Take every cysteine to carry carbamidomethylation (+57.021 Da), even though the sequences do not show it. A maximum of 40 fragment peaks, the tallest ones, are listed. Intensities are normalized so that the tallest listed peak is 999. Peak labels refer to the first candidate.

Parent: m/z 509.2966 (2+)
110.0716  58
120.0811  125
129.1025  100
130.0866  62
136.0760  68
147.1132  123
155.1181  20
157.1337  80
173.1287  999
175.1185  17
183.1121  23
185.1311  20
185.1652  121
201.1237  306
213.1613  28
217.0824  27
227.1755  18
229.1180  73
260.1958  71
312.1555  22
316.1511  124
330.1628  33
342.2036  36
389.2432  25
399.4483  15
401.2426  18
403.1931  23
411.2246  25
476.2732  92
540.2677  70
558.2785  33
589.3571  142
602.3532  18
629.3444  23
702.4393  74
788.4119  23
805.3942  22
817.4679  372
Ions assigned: 129.1025 = y1-H2O, 130.0866 = y1-NH3, 147.1132 = y1, 173.1287 = a2, 183.1121 = b2-H2O, 201.1237 = b2, 217.0824 = int. SE, 227.1755 = int. II, 229.1180 = int. ID, 260.1958 = y2, 316.1511 = b3, 342.2036 = int. IDI, 389.2432 = y3, 411.2246 = b4-H2O, 476.2732 = y4, 589.3571 = y5, 702.4393 = y6, 817.4679 = y7
Possible peptides: {"SIDIISEIK": "firm"}
Modifications: none
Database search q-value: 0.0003
Observed mass: 1016.579 Da
Order taken from the database: S1-I2

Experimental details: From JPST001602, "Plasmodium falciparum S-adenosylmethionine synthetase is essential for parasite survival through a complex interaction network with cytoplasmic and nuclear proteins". Sample conditions: organism: Plasmodium falciparum; strain: NF54; extract: streptavidin pull-down of biotinylated proteins; method: nanoLC-MS/MS Orbitrap Exploris 480 DDA positive mode. Proteins were digested with trypsin. Acquired with HCD fragmentation.